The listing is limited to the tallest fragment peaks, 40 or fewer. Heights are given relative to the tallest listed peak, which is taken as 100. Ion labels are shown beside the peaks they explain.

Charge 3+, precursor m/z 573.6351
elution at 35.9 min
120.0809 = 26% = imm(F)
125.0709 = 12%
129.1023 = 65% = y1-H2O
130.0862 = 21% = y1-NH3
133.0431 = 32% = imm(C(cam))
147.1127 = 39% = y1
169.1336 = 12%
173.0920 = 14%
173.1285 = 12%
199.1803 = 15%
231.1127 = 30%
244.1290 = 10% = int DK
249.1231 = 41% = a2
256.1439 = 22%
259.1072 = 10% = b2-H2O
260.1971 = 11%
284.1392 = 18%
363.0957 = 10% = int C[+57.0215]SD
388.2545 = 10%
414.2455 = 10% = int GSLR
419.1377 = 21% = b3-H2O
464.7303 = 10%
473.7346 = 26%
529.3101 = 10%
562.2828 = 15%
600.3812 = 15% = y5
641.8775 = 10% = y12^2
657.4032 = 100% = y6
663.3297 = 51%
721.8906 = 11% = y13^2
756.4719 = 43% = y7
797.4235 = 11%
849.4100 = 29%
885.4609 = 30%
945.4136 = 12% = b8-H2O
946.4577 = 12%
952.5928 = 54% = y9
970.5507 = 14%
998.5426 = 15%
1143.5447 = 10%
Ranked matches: {"EFC[+57.0215]SDKPVVGSLRPK": "firm"}
Calculated mass: 1717.8821 Da
Share of listed intensity explained: 58%
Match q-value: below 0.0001
Neutral mass: 1717.883 Da

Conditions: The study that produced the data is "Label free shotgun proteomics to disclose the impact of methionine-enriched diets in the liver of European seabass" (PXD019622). Organism of origin: Dicentrarchus labrax. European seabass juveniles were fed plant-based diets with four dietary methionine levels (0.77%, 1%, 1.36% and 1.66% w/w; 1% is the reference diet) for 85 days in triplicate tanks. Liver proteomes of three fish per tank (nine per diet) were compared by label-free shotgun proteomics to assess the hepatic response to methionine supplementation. Sample conditions: material: liver; time: 85 days of feeding. Protein cleavage by trypsin. The spectra were recorded on Q Exactive.